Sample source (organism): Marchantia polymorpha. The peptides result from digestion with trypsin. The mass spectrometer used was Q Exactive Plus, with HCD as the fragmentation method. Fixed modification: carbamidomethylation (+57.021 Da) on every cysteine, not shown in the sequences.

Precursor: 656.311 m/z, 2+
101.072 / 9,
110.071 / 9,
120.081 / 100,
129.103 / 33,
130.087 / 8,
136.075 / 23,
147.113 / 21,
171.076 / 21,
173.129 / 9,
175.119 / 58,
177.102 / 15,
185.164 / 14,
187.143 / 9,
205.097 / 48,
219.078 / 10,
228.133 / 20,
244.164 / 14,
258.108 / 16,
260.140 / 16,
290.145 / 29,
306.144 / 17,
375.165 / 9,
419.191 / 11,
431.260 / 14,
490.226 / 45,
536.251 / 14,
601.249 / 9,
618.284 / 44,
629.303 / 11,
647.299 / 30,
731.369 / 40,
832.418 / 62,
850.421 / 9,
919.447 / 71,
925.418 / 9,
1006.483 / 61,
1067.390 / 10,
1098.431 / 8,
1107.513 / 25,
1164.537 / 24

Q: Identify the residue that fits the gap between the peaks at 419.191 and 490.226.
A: The gap amounts to 71.035; the matching residue is alanine (A) at residue mass 71.037.

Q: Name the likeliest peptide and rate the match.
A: FGTSSTLQAEDR 0.99

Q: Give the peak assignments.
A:
101.072	Imm-Q
120.081	Imm-F
175.119	y1+
177.102	a2+
205.097	b2+
290.145	y2+
306.144	b3+
375.165	b4-H2O+
419.191	y3+
490.226	y4+
601.249	y5-NH3+
618.284	y5+
647.299	precursor-H2O++
731.369	y6+
832.418	y7+
919.447	y8+
1006.483	y9+
1107.513	y10+
1164.537	y11+

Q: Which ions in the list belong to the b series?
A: b2 and b3.

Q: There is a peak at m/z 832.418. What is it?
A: The ion at m/z 832.418 is y7+, corresponding to the last 7 residues (TLQAEDR), charge 1+.

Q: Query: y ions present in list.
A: y1, y2, y3, y4, y5, y6, y7, y8, y9, y10 and y11.

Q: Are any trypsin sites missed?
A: Zero missed sites.